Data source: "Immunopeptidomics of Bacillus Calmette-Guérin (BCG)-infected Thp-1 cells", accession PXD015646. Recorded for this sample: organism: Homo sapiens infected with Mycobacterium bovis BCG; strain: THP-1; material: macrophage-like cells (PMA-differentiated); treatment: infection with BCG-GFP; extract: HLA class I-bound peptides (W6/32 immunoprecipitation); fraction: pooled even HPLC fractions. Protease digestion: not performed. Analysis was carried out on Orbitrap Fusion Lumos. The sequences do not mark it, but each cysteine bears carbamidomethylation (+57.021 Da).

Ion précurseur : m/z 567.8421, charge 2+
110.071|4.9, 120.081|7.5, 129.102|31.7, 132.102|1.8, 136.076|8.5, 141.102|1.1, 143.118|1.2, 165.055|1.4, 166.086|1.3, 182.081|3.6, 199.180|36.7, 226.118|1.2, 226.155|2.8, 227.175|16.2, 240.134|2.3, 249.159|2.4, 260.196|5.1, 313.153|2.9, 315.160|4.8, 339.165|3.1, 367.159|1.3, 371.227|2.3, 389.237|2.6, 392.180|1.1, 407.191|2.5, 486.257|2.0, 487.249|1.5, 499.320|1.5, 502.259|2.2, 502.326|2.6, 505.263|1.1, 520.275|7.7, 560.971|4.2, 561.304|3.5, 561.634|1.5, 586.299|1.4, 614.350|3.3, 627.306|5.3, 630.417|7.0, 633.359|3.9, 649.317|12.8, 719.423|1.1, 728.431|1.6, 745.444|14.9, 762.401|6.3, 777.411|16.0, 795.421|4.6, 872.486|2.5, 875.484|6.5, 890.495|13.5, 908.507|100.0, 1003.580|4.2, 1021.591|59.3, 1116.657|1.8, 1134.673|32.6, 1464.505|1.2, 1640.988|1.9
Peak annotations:
ion	m/z
y1	132.102
imm Y	136.076
a2	199.180
b2	227.175
y2	260.196
y3-H2O	371.227
y3	389.237
LYD internal	392.180
YDK internal	407.191
DKLE internal	486.257
b4-H2O	487.249
KLEK internal	499.320
y4	502.326
b4	505.263
LYDK internal	520.275
y5	630.417
b5	633.359
b6-H2O	728.431
y6	745.444
b7	875.484
y7-H2O	890.495
y7	908.507
b8	1003.580
y8	1021.591
p	1134.673
Sequences that fit:
  ILYDKLEKI (firm, 99%)
Modifications: none
Calculated mass: 1133.6696 Da
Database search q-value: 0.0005
Measured neutral mass: 1133.670 Da
Residues whose order the peaks leave open: none